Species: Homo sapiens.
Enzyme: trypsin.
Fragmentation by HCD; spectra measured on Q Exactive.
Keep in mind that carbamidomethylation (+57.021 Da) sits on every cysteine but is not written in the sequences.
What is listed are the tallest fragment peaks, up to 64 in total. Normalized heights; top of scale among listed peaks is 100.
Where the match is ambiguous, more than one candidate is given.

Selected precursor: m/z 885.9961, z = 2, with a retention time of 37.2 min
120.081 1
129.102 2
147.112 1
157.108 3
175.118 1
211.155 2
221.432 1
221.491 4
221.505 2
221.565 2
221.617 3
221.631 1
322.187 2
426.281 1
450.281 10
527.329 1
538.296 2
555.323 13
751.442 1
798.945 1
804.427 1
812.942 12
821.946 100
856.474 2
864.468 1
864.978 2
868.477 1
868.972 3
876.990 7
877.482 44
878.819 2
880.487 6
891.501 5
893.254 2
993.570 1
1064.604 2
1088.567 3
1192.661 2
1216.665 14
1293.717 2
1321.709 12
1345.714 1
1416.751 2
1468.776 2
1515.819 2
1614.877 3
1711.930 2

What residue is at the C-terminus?
It is lysine (K).

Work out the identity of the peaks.
147.112 (y1+ +K), 450.281 (y3+ +FR), 891.501 (y7+), 1216.665 (y10+ +PVE), 1345.714 (y11+ +E), 1416.751 (y12+ +A), 1515.819 (y13+ +V), 1614.877 (y14+ +V), 426.281 (b4+), 555.323 (b5+ +E), 751.442 (b7+ +PV), 880.487 (b8+ +E), 993.570 (b9+ +L), 1064.604 (b10+ +A), 1192.661 (b11+ +Q), 1321.709 (b12+ +E), 1468.776 (b13+ +F), 812.942 (b14++ +R), 129.102 (y1-H2O+), 798.945 (y14-H2O++), 538.296 (b5-NH3+), 804.427 (b14-NH3++), 527.329 (a5+), 1293.717 (a12+), 876.990 (precursor-H2O++), 877.482 (precursor-NH3++), 120.081 (F immonium)

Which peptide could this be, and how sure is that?
RVVAEPVELAQEFRK
Certainty: confident, 99%